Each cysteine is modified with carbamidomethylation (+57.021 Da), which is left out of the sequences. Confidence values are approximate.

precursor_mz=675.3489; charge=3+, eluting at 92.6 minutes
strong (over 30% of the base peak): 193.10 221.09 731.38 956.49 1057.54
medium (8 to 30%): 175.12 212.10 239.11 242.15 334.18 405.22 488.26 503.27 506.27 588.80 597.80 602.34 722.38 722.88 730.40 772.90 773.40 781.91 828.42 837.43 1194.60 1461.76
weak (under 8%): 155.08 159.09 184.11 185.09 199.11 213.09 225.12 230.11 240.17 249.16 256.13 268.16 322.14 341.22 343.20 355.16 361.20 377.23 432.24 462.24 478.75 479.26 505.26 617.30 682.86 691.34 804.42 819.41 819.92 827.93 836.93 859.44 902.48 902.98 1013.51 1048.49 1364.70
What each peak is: 956.49 is y8, 193.10 is a2, 731.38 is y13^2+, 221.09 is b2, 1057.54 is y9, 1194.60 is y10, 242.15 is internal IQ, 722.88 is y13-H2O^2+ M+1, 722.38 is y13-H2O^2+, 781.91 is y14^2+, 588.80 is y10-H2O^2+, 837.43 is y15-NH3^2+, 239.11 is internal HT, 503.27 is y4, 334.18 is b3, 506.27 is internal PGIHT, 405.22 is internal PGIH, 597.80 is y10^2+, 175.12 is y1, 730.40 is y6, 773.40 is y14-H2O^2+ M+1, 772.90 is y14-H2O^2+, 212.10 is internal QT-H2O, 602.34 is y5, 1461.76 is y13, 230.11 is internal QT, 836.93 is y15-H2O^2+, 155.08 is internal PG, 343.20 is internal IQT, 432.24 is y3, 256.13 is internal TPG, 361.20 is y2, 479.26 is y8^2+ M+1, 902.98 is y16^2+ M+1, 159.09 is immonium W, 478.75 is y8^2+, 859.44 is y7, 1364.70 is y12, 268.16 is internal PGI, 199.11 is internal TP, 682.86 is y12^2+, 902.48 is y16^2+, 355.16 is internal PEQ
Peptide: GYIQTPGIHTPEQVAAWR (99%)
Precursor mass error: -1.3 ppm
Bonds covered: 15 of 17
Organism: Ruegeria pomeroyi
Measured neutral mass: 2023.025 Da
Order taken from the database: G1-Y2, G7-I8
Likely interfering peptide: DGMDELWEQTK (2+, m/z 676.29): 505.26 is y4, 691.34 is y5, 804.42 is y6, 1048.49 is y8

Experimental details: Species listed for the study: Alteromonas macleodii and Ruegeria pomeroyi DSS-3. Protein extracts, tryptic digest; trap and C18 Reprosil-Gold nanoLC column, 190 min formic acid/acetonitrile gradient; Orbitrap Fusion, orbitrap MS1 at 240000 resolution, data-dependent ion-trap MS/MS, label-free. The sample: strain: DSS-3; material: cells; medium: acetate. Digestion protease: trypsin. Measurements were performed with Orbitrap Fusion as the instrument.